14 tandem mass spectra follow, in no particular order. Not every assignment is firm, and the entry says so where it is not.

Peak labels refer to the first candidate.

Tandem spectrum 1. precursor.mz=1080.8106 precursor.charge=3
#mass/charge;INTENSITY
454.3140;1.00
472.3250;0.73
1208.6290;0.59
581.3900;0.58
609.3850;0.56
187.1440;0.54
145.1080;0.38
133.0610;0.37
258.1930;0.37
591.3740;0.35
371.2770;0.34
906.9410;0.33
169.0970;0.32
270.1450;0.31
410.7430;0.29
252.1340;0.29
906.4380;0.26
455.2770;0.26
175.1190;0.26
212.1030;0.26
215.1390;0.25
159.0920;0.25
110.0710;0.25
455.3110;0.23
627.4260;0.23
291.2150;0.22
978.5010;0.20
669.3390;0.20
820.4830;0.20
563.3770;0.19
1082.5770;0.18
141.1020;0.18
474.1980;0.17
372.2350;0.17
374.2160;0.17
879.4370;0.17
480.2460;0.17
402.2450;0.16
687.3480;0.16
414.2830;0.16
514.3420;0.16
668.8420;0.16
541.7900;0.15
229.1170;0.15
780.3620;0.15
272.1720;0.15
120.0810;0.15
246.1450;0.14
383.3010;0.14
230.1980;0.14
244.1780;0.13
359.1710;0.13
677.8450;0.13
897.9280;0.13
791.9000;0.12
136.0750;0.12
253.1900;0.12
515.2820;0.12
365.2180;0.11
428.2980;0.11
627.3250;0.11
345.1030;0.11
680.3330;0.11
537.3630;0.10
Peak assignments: y1 +R = 175.1190, y3 +IN = 402.2450, y5 +YD = 680.3330, b3 +(itraq4)-AAS = 374.2160, b6 +PSE = 687.3480, b6-18 = 669.3390, immonium Y = 136.0750, immonium W = 159.0920, whole tag = 145.1080
Shortlist: {"(itraq4)-AASPSEMTC(cam)PPGWEWEDDAWIYDINR": 0.60}

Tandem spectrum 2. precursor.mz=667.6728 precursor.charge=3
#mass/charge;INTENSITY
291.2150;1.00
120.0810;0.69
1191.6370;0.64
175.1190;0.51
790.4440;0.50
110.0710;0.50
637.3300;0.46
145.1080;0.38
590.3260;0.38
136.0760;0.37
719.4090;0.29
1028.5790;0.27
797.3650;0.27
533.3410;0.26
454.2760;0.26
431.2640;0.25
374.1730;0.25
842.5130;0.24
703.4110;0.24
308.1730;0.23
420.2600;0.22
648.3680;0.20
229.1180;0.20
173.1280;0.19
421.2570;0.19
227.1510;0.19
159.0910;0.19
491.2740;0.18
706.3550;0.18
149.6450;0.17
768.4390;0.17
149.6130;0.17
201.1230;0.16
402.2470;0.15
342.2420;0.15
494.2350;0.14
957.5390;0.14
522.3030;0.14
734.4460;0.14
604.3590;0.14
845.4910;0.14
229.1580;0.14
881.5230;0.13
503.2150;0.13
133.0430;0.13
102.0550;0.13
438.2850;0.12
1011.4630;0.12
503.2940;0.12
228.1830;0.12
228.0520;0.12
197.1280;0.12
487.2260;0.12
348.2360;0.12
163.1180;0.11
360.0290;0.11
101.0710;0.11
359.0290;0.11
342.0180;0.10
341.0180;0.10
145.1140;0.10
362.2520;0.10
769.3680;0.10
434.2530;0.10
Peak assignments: y1 +R = 175.1190, y3 +LN = 402.2470, y4 +T = 503.2940, y5 +S = 590.3260, y6 +L = 703.4110, y7 +S = 790.4440, b1 +(itraq4)-Y = 308.1730, b2 +I = 421.2570, b3 +T = 522.3030, b4 +D = 637.3300, b5 +C(cam) = 797.3650, b7 +VD = 1011.4630, a5 = 769.3680, immonium C(cam) = 133.0430, immonium Y = 136.0760, whole tag = 145.1080
Shortlist: {"(itraq4)-YITDC(cam)VDSLSLSTLNR": 0.99}

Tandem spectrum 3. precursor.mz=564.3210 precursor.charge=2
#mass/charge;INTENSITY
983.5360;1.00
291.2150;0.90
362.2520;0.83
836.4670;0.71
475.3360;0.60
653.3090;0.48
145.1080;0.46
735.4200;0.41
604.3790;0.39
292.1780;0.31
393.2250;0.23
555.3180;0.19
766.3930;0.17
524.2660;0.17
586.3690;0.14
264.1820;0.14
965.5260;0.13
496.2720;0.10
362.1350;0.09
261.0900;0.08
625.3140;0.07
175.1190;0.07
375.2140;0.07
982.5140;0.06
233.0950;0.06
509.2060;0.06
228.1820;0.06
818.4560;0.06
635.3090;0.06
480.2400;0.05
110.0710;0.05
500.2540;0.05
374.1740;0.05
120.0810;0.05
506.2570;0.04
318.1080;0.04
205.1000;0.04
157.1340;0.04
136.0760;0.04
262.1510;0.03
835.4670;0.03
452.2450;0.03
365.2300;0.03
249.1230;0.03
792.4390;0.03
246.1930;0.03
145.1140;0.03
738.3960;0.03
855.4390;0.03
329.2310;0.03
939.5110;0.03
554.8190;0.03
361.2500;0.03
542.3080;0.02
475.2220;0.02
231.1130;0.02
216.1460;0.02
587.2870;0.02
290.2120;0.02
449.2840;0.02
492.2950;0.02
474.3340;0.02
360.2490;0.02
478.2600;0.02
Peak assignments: y1 +K(itraq4) = 291.2150, y2 +A = 362.2520, y3 +L = 475.3360, y4 +E = 604.3790, y5 +M = 735.4200, y6 +T = 836.4670, b1 +(itraq4)-F = 292.1780, b2 +T = 393.2250, b3 +M = 524.2660, b4 +E = 653.3090, b5 +L = 766.3930, y4-18 = 586.3690, y6-18 = 818.4560, b2-18 = 375.2140, b3-18 = 506.2570, a1 = 264.1820, a2 = 365.2300, a3 = 496.2720, a4 = 625.3140, a5 = 738.3960, precursor-18^2 = 555.3180, TM-28 internal = 205.1000, TM internal = 233.0950, ME internal = 261.0900, MEL internal = 374.1740, TMEL internal = 475.2220, immonium F = 120.0810, whole tag = 145.1080
Shortlist: {"(itraq4)-FTMELAK(itraq4)": 0.99}

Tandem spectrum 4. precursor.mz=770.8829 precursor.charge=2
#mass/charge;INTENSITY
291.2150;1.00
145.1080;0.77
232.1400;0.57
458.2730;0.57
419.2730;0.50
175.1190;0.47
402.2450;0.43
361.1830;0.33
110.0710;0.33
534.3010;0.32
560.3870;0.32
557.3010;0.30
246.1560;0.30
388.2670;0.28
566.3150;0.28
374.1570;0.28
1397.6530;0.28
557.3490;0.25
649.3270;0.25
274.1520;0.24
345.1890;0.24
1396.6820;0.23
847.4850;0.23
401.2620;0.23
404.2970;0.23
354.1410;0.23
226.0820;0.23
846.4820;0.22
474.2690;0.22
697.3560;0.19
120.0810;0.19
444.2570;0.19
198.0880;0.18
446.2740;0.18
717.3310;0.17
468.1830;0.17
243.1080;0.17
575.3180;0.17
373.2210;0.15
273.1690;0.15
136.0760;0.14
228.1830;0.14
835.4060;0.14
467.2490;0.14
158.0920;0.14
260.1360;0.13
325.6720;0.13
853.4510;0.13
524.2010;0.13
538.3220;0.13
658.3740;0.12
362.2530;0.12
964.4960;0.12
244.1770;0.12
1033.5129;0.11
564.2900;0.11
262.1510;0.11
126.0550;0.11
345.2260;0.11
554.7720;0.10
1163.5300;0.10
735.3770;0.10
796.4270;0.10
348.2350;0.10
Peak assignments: y1 +R = 175.1190, y2 +G = 232.1400, b1 +(itraq4)-V = 244.1770, b2 +E = 373.2210, b3 +A = 444.2570, b5 +YQ = 735.3770, y1-17 = 158.0920, a2 = 345.2260, immonium Y = 136.0760, whole tag = 145.1080
Shortlist: {"(itraq4)-VEAYQWSVSDGR": 0.90}

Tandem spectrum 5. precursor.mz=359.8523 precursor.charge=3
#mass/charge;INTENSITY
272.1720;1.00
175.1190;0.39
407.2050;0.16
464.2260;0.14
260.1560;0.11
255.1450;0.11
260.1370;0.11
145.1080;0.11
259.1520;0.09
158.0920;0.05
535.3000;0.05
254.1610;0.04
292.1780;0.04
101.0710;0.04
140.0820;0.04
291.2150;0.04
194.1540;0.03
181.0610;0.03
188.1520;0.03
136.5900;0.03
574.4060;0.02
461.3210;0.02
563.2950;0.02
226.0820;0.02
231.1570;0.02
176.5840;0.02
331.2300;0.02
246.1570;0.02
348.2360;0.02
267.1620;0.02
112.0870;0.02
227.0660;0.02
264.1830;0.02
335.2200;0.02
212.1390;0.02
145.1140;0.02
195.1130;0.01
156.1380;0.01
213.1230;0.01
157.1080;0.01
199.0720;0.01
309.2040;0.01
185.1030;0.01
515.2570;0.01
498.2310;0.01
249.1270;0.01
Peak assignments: y1 +R = 175.1190, y2 +P = 272.1720, y2^2 = 136.5900, y4 +QD = 515.2570, b1 +(itraq4)-F = 292.1780, b2 +D = 407.2050, b3 +G = 464.2260, b4 +V = 563.2950, y1-18 = 157.1080, y1-17 = 158.0920, y2-18 = 254.1610, y2-17 = 255.1450, y4-17 = 498.2310, y4-18^2 = 249.1270, a1 = 264.1830, a4 = 535.3000, immonium Q = 101.0710, immonium R-17 = 112.0870, whole tag = 145.1080
Shortlist: {"(itraq4)-FDGVQDPR": 0.99}

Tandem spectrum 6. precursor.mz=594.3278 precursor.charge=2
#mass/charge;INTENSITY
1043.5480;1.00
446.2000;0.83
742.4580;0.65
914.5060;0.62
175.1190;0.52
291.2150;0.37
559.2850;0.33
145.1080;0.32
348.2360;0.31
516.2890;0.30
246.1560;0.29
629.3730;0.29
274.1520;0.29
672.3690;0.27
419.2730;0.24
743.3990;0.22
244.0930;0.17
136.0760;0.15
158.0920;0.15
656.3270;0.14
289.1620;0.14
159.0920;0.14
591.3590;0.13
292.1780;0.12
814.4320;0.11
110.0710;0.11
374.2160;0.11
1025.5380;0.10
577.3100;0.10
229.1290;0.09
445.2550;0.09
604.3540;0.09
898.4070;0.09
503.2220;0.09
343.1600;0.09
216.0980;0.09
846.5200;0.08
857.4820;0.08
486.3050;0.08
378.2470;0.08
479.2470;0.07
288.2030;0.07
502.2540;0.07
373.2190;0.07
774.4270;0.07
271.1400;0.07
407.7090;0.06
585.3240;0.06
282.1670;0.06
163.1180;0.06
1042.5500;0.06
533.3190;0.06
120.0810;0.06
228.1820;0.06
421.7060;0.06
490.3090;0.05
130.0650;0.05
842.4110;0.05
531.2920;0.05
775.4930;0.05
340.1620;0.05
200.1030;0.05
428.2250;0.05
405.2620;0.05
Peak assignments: y1 +R = 175.1190, y2 +A = 246.1560, y3 +Q = 374.2160, y4 +A = 445.2550, y5 +A = 516.2890, y6 +L = 629.3730, y7 +L = 742.4580, y8 +D = 857.4820, y9 +G = 914.5060, b1 +(itraq4)-E = 274.1520, b3 +GD = 446.2000, b4 +L = 559.2850, b5 +L = 672.3690, b6 +A = 743.3990, y1-17 = 158.0920, y2-17 = 229.1290, y4-17 = 428.2250, a4 = 531.2920, precursor-18^2 = 585.3240, AQ internal = 200.1030, AAQ internal = 271.1400, whole tag = 145.1080
Shortlist: {"(itraq4)-EGDLLAAQAR": 0.99}

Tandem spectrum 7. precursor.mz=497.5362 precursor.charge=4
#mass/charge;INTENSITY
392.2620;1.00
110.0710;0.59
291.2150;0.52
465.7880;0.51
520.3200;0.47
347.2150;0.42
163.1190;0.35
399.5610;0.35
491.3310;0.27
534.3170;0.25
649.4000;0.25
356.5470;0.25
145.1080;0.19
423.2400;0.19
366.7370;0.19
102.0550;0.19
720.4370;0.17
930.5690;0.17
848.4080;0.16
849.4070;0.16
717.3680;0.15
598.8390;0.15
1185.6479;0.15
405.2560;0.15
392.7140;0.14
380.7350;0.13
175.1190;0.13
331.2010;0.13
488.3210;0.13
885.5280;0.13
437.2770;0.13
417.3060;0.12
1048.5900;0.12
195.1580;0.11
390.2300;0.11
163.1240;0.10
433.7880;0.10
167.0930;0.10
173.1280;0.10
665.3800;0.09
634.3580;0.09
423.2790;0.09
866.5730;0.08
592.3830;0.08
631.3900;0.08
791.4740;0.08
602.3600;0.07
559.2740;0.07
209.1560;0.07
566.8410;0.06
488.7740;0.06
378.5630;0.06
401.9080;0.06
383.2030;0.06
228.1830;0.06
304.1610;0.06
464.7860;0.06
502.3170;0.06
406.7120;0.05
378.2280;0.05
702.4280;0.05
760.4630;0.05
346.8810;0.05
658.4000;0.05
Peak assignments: y1 +K(itraq4) = 291.2150, y2 +T = 392.2620, y3 +V = 491.3310, y4 +T = 592.3830, y5 +G = 649.4000, y6 +A = 720.4370, y7 +A = 791.4740, b1 +(itraq4)-K(itraq4) = 417.3060, b1^2 = 209.1560, b3^2 +PM(ox) = 331.2010, b4 +V = 760.4630, b4^2 = 380.7350, b5^2 +L = 437.2770, b6 +G = 930.5690, b6^2 = 465.7880, b7^2 +H = 534.3170, b7^3 = 356.5470, b8^2 +E = 598.8390, b8^3 = 399.5610, b9^2 +A = 634.3580, b9^3 = 423.2400, y5-18 = 631.3900, y6-18 = 702.4280, b6-64 = 866.5730, immonium E = 102.0550, immonium H = 110.0710, whole tag = 145.1080
Shortlist: {"(itraq4)-K(itraq4)PM(ox)VLGHEAAGTVTK(itraq4)": 0.90}

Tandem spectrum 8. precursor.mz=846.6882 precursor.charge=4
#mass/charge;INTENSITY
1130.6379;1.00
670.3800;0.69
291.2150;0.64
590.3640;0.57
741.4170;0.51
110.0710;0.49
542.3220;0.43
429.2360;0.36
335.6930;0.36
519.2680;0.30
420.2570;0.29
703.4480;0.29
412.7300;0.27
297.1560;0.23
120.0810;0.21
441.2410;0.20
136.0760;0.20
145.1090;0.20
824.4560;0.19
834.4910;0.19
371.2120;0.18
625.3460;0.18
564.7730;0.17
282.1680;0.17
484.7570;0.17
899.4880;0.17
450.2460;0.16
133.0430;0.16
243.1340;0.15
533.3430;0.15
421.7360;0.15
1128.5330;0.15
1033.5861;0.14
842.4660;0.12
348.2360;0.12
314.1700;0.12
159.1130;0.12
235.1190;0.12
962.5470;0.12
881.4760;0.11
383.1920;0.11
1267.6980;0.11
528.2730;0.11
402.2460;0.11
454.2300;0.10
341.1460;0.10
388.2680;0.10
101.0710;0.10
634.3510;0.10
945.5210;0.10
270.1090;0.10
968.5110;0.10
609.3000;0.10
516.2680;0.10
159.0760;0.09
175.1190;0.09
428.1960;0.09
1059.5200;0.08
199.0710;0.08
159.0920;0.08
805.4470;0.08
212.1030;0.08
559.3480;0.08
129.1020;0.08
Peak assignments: y1 +K(itraq4) = 291.2150, y2 +E = 420.2570, y3 +L = 533.3430, y4 +G = 590.3640, y5 +L = 703.4480, y6 +M = 834.4910, y7 +Q = 962.5470, y8 +A = 1033.5861, y9 +P = 1130.6379, y10 +H = 1267.6980, y10^2 = 634.3510, y14^2 = 805.4470, b1 +(itraq4)-H = 282.1680, b2 +F = 429.2360, b3 +L = 542.3220, b4 +Q = 670.3800, b4^2 = 335.6930, b5 +A = 741.4170, b5^2 = 371.2120, b6 +T = 842.4660, b6^2 = 421.7360, b7 +G = 899.4880, b7^2 = 450.2460, b8 +C(cam) = 1059.5200, y2-18 = 402.2460, y7-17 = 945.5210, y10-18^2 = 625.3460, b6-18 = 824.4560, b6-18^2 = 412.7300, b7-18 = 881.4760, b7-18^2 = 441.2410, b9-18 = 1128.5330, b9-18^2 = 564.7730, TG internal = 159.0760, HP internal = 235.1190, LE internal = 243.1340, PAQ internal = 297.1560, ALE internal = 314.1700, PAQM internal = 428.1960, immonium Q = 101.0710, immonium H = 110.0710, immonium F = 120.0810, immonium C(cam) = 133.0430, whole tag = 145.1090
Shortlist: {"(itraq4)-HFLQATGC(cam)SVESALEAASLHPAQMLGLEK(itraq4)": 0.99}

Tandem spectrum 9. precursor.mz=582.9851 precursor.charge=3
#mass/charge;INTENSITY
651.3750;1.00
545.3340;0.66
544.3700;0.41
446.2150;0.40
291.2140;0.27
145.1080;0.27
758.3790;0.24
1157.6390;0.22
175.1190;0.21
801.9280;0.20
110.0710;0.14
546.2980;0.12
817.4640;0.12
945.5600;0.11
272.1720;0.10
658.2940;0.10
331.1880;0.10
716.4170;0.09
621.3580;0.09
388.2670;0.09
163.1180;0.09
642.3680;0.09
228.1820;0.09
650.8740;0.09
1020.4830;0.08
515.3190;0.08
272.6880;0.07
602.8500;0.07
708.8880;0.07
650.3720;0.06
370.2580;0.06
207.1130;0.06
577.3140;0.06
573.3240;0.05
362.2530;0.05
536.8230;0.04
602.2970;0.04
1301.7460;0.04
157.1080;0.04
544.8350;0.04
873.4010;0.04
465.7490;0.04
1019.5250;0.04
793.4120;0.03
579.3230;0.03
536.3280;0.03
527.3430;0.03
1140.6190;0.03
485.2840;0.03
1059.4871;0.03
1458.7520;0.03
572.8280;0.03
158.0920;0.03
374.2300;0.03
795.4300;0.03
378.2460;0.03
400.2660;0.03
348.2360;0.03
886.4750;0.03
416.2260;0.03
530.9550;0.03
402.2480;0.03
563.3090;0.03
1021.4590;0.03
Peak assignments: y1 +R = 175.1190, y2 +P = 272.1720, y3 +K(itraq4) = 544.3700, y3^2 = 272.6880, y5 +GD = 716.4170, y6 +T = 817.4640, y7^2 +K(itraq4) = 545.3340, y8^2 +D = 602.8500, y9 +P = 1301.7460, y9^2 = 651.3750, y10^2 +D = 708.8880, b1 +(itraq4)-W = 331.1880, b2 +D = 446.2150, b4 +PD = 658.2940, b5^2 +K(itraq4) = 465.7490, b8^2 +TGD = 602.2970, y1-18 = 157.1080, y1-17 = 158.0920, y3-17 = 527.3430, y4-17 = 642.3680, y7-18^2 = 536.3280, y7-17^2 = 536.8230, b9-17 = 1458.7520, precursor-17^3 = 577.3140, K(itraq4)P internal = 370.2580, PDK(itraq4) internal = 485.2840, DK(itraq4)TG internal = 546.2980, PDK(itraq4)TGD internal = 758.3790, whole tag = 145.1080
Shortlist: {"(itraq4)-WDPDK(itraq4)TGDK(itraq4)PR": 0.99}

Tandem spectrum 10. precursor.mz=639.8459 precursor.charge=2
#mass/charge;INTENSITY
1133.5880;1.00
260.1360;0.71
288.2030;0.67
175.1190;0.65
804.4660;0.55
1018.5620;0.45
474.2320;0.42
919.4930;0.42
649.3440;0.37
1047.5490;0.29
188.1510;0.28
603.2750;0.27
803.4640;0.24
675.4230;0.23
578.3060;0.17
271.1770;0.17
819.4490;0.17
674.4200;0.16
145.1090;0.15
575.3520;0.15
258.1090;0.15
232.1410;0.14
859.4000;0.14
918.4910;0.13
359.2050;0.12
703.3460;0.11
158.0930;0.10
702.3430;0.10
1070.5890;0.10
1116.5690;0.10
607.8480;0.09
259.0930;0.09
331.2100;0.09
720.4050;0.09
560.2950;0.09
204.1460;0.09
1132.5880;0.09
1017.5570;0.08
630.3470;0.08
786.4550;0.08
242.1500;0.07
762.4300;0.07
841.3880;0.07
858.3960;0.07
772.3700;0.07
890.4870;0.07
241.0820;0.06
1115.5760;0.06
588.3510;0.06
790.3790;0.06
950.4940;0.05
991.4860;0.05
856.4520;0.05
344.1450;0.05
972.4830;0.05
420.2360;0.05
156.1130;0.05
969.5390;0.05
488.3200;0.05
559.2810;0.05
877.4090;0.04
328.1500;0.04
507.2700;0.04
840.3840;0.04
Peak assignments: y1 +R = 175.1190, y2 +L = 288.2030, y6 = 720.4050, y8 +TE = 950.4940, y9 +P = 1047.5490, b1 +(itraq4)-S = 232.1410, b4 +PTE = 559.2810, b8 = 991.4860, y1-17 = 158.0930, y2-17 = 271.1770, a1 = 204.1460, PTE internal = 328.1500, whole tag = 145.1090
Shortlist: {"(itraq4)-SPTELGFDLR": 0.99}

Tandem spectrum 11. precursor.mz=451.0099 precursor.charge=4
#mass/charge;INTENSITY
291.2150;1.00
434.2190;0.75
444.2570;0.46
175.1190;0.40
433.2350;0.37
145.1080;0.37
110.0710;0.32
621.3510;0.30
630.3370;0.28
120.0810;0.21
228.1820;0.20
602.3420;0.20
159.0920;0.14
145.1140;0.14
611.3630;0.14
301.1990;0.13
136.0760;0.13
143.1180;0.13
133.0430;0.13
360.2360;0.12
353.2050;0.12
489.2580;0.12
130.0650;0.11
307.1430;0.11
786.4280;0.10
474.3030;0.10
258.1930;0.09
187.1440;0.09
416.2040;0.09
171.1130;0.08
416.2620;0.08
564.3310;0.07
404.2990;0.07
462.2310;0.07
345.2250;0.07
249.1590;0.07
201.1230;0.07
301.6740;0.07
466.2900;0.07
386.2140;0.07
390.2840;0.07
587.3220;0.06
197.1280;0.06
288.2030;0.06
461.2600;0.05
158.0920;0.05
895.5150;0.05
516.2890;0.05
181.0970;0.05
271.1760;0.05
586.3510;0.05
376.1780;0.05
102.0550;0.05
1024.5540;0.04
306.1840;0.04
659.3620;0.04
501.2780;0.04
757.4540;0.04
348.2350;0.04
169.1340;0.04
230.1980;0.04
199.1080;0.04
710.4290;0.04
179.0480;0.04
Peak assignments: y1 +R = 175.1190, y2 +L = 288.2030, y4 +SV = 474.3030, y5 +H = 611.3630, y5^2 = 306.1840, y6 +V = 710.4290, y8 +NA = 895.5150, y9 +E = 1024.5540, b2 +(itraq4)-AH = 353.2050, b3 +L = 466.2900, y1-17 = 158.0920, y2-17 = 271.1760, y12-18^2 = 659.3620, b10-17^2 = 587.3220, immonium E = 102.0550, immonium H = 110.0710, whole tag = 145.1080
Shortlist: {"(itraq4)-AHLPTIENAVHSVLR": 0.99}

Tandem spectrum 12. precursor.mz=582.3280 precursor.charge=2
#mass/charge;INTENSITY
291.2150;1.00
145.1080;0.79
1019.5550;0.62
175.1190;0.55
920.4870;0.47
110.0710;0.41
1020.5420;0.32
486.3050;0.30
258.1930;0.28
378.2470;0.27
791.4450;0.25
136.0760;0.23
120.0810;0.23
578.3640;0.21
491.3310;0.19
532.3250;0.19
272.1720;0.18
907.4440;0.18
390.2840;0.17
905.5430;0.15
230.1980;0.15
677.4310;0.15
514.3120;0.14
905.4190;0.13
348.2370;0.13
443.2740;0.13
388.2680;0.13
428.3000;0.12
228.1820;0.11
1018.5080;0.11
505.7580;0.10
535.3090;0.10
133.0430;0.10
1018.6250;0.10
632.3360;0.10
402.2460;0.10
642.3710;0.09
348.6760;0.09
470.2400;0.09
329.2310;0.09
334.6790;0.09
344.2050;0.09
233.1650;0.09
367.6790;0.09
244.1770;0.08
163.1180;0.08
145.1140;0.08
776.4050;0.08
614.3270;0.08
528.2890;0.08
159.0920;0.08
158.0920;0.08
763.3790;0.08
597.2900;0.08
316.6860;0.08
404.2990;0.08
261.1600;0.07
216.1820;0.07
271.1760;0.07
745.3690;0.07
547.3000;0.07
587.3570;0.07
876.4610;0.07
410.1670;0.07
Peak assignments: y1 +R = 175.1190, y4 +MLI = 532.3250, y7 +GTT = 791.4450, y8 +E = 920.4870, b1 +(itraq4)-V = 244.1770, b5 = 632.3360, b6 +M = 763.3790, b7 +L = 876.4610, y1-17 = 158.0920, y2-17 = 271.1760, b5-18 = 614.3270, b6-18 = 745.3690, a1 = 216.1820, a3 = 402.2460, whole tag = 145.1080
Shortlist: {"(itraq4)-VEGTTMLIR": 0.90}

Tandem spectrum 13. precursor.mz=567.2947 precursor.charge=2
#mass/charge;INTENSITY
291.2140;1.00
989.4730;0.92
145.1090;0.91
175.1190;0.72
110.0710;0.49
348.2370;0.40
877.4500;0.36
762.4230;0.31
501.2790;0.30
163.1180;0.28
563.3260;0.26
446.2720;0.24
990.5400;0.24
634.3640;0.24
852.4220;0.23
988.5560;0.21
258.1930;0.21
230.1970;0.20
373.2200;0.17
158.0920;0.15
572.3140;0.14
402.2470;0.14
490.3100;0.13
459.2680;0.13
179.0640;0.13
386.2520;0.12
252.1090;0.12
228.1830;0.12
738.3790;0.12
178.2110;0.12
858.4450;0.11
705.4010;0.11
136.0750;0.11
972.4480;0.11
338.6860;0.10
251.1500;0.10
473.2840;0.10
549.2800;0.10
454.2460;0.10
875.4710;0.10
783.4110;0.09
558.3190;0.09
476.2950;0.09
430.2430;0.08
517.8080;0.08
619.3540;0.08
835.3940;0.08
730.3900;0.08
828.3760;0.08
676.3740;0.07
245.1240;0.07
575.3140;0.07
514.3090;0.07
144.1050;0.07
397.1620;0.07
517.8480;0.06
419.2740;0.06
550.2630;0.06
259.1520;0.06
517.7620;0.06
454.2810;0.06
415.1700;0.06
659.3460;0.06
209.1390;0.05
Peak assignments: y1 +R = 175.1190, y4 +GTL = 446.2720, y5 +E = 575.3140, y6 +Y = 738.3790, y7 +N = 852.4220, y1-17 = 158.0920, y7-17 = 835.3940, b6-18 = 828.3760, immonium H = 110.0710, immonium Y = 136.0750, whole tag = 145.1090
Shortlist: {"(itraq4)-HNYEGTLR": 0.99}

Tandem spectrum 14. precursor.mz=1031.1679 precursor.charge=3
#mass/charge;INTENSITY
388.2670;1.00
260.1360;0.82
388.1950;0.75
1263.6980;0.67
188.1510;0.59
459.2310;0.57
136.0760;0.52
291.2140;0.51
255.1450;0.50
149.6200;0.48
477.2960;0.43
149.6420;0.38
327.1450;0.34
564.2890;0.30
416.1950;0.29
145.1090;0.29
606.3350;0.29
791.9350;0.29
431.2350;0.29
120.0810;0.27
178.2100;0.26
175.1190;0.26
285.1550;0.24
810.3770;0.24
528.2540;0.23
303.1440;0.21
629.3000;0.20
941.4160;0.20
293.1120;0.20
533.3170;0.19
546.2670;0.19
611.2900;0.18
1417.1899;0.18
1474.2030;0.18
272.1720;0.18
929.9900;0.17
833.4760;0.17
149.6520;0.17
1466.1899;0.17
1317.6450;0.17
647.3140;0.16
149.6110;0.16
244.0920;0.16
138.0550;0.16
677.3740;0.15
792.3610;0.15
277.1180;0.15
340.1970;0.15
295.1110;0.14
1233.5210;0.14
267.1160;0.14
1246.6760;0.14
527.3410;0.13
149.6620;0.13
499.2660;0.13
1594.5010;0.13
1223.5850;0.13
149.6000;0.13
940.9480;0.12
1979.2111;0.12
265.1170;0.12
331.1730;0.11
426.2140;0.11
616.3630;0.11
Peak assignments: y1 +K(itraq4) = 291.2140, y2 +P = 388.2670, y6 = 833.4760, y10 = 1263.6980, y12^2 +YR = 791.9350, y14^2 +FE = 929.9900, b1 +(itraq4)-D = 260.1360, b2 +A = 331.1730, b3 +G = 388.1950, b4 +A = 459.2310, b5 +S = 546.2670, b6 +T = 647.3140, b7 +Y = 810.3770, b8 +M = 941.4160, b10 +YE = 1233.5210, y3-17 = 527.3410, y10-17 = 1246.6760, b5-18 = 528.2540, b6-18 = 629.3000, b7-18 = 792.3610, a4 = 431.2350, TY internal = 265.1170, YM-28 internal = 267.1160, EF internal = 277.1180, YE internal = 293.1120, YM internal = 295.1110, immonium F = 120.0810, immonium Y = 136.0760, whole tag = 145.1090
Shortlist: {"(itraq4)-DAGASTYMYEFEYRPSFVSAMRPK(itraq4)": 0.99}

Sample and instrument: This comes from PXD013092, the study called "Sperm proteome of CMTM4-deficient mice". The sample derives from Mus musculus. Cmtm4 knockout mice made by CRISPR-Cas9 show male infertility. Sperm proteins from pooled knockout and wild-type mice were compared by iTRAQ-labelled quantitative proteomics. Sample details: material: sperm; itraq mix: Cmtm4 knockout and wild type. The protein sample was treated with trypsin for digestion. The data come from Q Exactive.